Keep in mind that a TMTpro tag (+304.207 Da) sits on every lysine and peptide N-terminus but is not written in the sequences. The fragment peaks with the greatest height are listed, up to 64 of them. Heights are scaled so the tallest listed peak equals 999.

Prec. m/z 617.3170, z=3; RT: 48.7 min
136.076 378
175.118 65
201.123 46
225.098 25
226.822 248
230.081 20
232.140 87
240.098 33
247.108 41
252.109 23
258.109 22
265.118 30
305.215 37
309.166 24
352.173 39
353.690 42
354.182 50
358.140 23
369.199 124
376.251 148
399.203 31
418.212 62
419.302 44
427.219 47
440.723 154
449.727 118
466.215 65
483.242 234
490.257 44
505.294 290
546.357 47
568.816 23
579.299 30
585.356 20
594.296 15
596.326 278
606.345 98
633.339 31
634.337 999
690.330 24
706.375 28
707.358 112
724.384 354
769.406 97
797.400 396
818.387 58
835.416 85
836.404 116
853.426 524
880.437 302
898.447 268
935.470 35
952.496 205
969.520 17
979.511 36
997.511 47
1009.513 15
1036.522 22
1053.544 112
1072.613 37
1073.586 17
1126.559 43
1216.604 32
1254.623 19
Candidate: AQ(+0.98)EYTVEQLNHGR
Confidence in the match: almost certain
Elemental formula: C73[13C]7H125N21[15N]2O27
Calculated mass: 1848.9291 Da
Error: +0.0 ppm
Explained intensity: 85%
Bonds covered: 12 of 12
Stretches of unproven order: none
Annotation: 136.076 (immonium Y); 175.118 (y1); 201.123 (int. TV); 232.140 (y2); 240.098 (int. EQ-18); 247.108 (int. YT-18); 252.109 (int. NH); 258.109 (int. EQ); 265.118 (int. YT); 305.215 (tag ion); 352.173 (y3-17); 354.182 (y6-17^2); 369.199 (y3); 376.251 (b1); 418.212 (y7-18^2); 427.219 (y7^2); 466.215 (y4-17); 483.242 (y4); 505.294 (b2); 579.299 (y5-17); 596.326 (y5); 606.345 (a3); 634.337 (b3); 707.358 (y6-17); 724.384 (y6); 769.406 (a4); 797.400 (b4); 835.416 (y7-18); 836.404 (y7-17); 853.426 (y7); 880.437 (b5-18); 898.447 (b5); 935.470 (y8-17); 952.496 (y8); 969.520 (a6); 979.511 (b6-18); 997.511 (b6); 1036.522 (y9-17); 1053.544 (y9); 1126.559 (b7); 1216.604 (y10); 1254.623 (b8)

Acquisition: The enzyme used for digestion was trypsin. Instrument for these spectra: Orbitrap Fusion Lumos.